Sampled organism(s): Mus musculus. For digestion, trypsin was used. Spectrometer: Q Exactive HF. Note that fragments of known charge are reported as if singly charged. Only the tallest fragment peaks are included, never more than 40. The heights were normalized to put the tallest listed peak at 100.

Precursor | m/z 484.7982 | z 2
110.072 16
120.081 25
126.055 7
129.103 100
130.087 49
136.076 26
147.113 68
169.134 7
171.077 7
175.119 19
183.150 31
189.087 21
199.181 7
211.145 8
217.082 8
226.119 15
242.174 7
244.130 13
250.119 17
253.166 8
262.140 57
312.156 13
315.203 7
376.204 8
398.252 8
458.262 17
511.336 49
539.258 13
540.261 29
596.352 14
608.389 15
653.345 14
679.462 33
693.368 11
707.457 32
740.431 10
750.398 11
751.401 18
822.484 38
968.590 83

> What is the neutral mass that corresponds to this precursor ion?
Neutral mass: 967.582 Da; formula: (m/z − 1.00728) × 2.

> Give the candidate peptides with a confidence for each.
IRQLPVDK
Confidence: confident, 99%

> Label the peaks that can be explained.
129.10,y1-H2O
130.09,y1-NH3
147.11,y1
244.13,y2-H2O
253.17,b2-NH3
262.14,y2
312.16,int PVD
398.25,b3
458.26,y4
511.34,b4
608.39,b5
679.46,a6
707.46,b6
822.48,b7
968.59,prec

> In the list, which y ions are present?
y1, y2 and y4.

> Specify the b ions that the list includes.
b3, b4, b5, b6 and b7.

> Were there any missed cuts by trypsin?
1; cleavage was missed after R2.

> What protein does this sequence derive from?
pre-rRNA 2'-O-ribose RNA methyltransferase FTSJ3 (Ftsj3, Q9DBE9), residues 705 to 712.